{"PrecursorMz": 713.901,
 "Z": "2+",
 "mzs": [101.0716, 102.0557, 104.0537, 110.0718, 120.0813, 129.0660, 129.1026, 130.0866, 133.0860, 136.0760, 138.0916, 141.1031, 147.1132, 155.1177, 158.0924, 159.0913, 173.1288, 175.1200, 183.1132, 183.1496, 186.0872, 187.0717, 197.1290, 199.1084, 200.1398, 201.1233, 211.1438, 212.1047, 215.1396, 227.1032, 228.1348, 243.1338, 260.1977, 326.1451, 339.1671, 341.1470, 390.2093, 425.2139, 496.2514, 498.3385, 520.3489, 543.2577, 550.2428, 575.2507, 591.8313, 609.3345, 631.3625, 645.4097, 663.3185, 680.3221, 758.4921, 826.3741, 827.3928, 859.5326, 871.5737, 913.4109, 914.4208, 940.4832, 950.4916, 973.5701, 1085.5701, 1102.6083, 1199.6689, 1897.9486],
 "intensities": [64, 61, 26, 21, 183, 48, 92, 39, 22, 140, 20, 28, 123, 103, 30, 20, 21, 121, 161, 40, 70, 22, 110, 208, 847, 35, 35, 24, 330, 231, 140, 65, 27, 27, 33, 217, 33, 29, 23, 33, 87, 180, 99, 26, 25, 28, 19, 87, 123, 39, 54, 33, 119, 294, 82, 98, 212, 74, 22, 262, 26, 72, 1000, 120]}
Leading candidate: NLPENPLEFLLK 0.99
Chemical formula: C67H107N15O19
Share of listed intensity explained: 63%
Organism: Trypanosoma brucei
Observed mass: 1425.787 Da
Peak identities: 147.1132 is y1; 260.1977 is y2; 520.3489 is y4; 859.5326 is y7; 973.5701 is y8; 1102.6083 is y9; 1199.6689 is y10; 228.1348 is b2; 129.1026 is y1-H2O; 130.0866 is y1-NH3; 591.8313 is y10-NH3^2; 200.1398 is a2; 183.1496 is int LP-CO; 199.1084 is int PE-CO; 211.1438 is int LP; 212.1047 is int NP; 215.1396 is int LE-CO; 227.1032 is int PE; 243.1338 is int LE; 341.1470 is int PEN; 680.3221 is int PENPLE; 102.0557 is imm E; 120.0813 is imm F

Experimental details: Derived from Trypanosoma brucei. Sample details: material: cells; time: bloodstream form. Proteolysis was carried out with trypsin. The instrument was Q Exactive. These are deconvoluted peaks, so an ion of higher charge, the precursor included, can appear at its 1+ m/z.